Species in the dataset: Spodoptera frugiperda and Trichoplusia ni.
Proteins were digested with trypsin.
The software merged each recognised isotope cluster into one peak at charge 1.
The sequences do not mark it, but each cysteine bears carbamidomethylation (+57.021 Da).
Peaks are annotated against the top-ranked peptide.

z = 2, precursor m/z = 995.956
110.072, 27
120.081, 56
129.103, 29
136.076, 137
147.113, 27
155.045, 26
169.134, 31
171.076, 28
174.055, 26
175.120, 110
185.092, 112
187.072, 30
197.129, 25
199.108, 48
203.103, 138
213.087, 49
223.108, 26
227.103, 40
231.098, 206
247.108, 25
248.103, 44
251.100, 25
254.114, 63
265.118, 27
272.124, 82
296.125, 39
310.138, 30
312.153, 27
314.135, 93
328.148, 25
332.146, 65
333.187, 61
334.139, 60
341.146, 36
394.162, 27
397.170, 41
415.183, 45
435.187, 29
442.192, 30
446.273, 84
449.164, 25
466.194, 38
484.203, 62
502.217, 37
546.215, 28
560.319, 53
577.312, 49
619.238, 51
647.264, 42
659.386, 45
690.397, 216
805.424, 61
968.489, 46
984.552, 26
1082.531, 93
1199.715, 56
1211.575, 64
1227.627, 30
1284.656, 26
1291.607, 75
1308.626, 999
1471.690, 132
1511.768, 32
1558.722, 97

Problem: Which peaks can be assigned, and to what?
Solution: y1 +R = 175.12; y4 +GTL = 446.27; y5 +M = 577.31; y6 +L = 690.40; y7 +D = 805.42; y8 +Y = 968.49; y9 +N = 1082.53; y10 +E = 1211.58; y11 +P = 1308.63; y12 +Y = 1471.69; y13 +S = 1558.72; b2 +TE = 231.10; b3 +T = 332.15; y11-17 = 1291.61; b2-18 = 213.09; b3-18 = 314.14; b4-18 = 415.18; b5-18 = 502.22; a2 = 203.10; internal-PE-28 = 199.11; internal-PE = 227.10; internal-PEN = 341.15; internal-PENYD = 619.24; Imm-Y = 136.08

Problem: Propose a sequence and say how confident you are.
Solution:
1. TETTSYPENYDLMGTLR (confidence 0.99)